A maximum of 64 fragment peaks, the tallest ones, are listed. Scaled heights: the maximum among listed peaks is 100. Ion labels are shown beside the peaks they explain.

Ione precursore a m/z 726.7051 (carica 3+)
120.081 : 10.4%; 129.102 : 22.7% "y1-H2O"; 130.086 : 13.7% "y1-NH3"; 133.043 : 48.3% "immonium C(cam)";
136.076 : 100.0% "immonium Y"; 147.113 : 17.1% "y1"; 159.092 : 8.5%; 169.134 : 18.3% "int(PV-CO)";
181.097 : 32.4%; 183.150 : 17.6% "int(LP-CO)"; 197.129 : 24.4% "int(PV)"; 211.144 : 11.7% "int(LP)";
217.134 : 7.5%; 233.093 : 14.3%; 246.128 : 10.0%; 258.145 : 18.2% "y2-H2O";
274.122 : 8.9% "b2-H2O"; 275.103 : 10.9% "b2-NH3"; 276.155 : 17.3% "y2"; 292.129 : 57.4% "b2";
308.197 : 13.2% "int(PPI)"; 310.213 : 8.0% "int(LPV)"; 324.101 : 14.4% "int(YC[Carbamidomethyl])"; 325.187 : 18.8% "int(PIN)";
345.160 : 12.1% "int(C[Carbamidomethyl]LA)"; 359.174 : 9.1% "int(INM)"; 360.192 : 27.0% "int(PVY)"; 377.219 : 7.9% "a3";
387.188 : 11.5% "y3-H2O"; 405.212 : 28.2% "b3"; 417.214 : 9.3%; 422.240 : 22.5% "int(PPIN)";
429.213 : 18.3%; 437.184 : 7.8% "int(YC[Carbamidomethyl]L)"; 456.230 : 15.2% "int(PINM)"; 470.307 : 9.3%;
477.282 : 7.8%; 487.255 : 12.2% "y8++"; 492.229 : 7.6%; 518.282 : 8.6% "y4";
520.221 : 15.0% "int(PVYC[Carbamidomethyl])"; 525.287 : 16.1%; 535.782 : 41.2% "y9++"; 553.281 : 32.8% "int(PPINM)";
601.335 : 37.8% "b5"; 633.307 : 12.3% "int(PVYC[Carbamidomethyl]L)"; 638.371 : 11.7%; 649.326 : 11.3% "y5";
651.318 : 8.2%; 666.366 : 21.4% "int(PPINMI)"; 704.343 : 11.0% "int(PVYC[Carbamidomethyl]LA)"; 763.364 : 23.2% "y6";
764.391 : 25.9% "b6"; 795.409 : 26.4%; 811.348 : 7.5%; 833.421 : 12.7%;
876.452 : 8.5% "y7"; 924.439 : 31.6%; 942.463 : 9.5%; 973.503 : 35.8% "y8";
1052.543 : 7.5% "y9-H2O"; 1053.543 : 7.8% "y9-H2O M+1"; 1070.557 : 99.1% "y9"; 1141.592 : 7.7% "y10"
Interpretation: YQLPVYC[Carbamidomethyl]LAPPINMIEEK (confidence 0.99)
Taxon: Homo sapiens | Measured neutral mass: 2177.093 Da

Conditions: Organism of origin: Homo sapiens. The protease used was trypsin. The technique used to fragment the peptides was HCD.